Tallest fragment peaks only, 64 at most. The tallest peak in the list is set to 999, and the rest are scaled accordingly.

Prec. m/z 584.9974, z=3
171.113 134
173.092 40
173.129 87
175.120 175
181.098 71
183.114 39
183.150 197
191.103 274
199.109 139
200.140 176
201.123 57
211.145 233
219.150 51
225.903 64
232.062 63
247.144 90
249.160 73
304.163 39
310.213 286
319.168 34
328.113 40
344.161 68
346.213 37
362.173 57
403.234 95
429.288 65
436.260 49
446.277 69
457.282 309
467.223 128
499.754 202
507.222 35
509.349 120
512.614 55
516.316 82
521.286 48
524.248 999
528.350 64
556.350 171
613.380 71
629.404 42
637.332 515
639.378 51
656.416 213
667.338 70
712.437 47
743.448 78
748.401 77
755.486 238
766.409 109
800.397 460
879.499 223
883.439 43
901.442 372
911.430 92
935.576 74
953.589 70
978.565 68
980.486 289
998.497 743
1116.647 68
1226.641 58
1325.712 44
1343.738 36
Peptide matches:
1. AKPIVFVPTYIGYER	0.99
Mods: none; Calculated monoisotopic mass: 1751.9610 Da; Explained intensity: 76%; Backbone bonds with an ion: 11 of 14; Order not fixed by the main ion series: A1-K2, P3-V5
Marked peaks:
175.120  y1
304.163  y2
467.223  y3
524.248  y4
637.332  y5
319.168  y5(2+)
800.397  y6
901.442  y7
998.497  y8
499.754  y8(2+)
200.140  b2
509.349  b5
656.416  b6
755.486  b7
953.589  b9
1116.647  b10
507.222  y4-NH3
883.439  y7-H2O
980.486  y8-H2O
1226.641  y10-H2O
183.114  b2-NH3
935.576  b9-H2O
171.113  internal IG
181.098  internal PT-H2O
183.150  internal PI-CO
199.109  internal PT
211.145  internal PI
219.150  internal VF-CO
247.144  internal VF
310.213  internal PIV
344.161  internal PTY-H2O
346.213  internal VFV
362.173  internal PTY
457.282  internal PIVF
556.350  internal PIVFV

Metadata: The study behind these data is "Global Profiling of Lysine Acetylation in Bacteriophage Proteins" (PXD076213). Digestion was done with trypsin. For these measurements the instrument was Q Exactive HF and fragmentation was done by HCD.